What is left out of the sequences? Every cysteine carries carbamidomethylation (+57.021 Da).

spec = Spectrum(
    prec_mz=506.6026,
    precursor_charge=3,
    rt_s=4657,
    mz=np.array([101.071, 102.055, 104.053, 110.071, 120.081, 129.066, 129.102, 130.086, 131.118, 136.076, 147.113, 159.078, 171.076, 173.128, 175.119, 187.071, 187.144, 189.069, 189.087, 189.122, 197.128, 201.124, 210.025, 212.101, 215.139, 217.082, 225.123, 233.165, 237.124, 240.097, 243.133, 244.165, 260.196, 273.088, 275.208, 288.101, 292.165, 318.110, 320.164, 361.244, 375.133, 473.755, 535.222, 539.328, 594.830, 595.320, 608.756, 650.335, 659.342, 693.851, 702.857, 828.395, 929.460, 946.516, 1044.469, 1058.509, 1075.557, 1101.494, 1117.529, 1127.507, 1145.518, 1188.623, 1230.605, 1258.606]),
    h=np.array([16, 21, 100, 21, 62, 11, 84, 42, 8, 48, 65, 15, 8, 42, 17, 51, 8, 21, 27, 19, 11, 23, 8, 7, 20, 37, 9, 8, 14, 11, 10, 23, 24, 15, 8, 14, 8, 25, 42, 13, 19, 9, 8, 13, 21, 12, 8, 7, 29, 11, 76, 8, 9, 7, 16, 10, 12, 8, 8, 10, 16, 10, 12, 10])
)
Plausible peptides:
  ISELEDRWQTLK	0.99
Monoisotopic mass: 1516.7886 Da
Share of listed intensity explained: 40%
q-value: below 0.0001
Neutral mass: 1516.786 Da
Order not shown by the fragments: D6-Q9
Assigned peaks: 101.071: Imm-Q | 102.055: Imm-E | 129.102: y1-H2O | 130.086: y1-NH3 | 147.113: y1 | 173.128: a2 | 201.124: b2 | 260.196: y2 | 361.244: y3 | 473.755: y7^2 | 594.830: y9^2 | 650.335: y10-H2O^2 | 659.342: y10^2 | 693.851: y11-H2O^2 | 702.857: y11^2 | 946.516: y7 | 1058.509: y8-NH3 | 1075.557: y8 | 1188.623: y9 | 1230.605: a10 | 1258.606: b10

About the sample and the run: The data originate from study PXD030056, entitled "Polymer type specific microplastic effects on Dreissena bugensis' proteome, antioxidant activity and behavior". Sample origin: Dreissena rostriformis bugensis. Experimental condition: material: digestive gland. Protease: trypsin. Instrument | Q Exactive HF-X.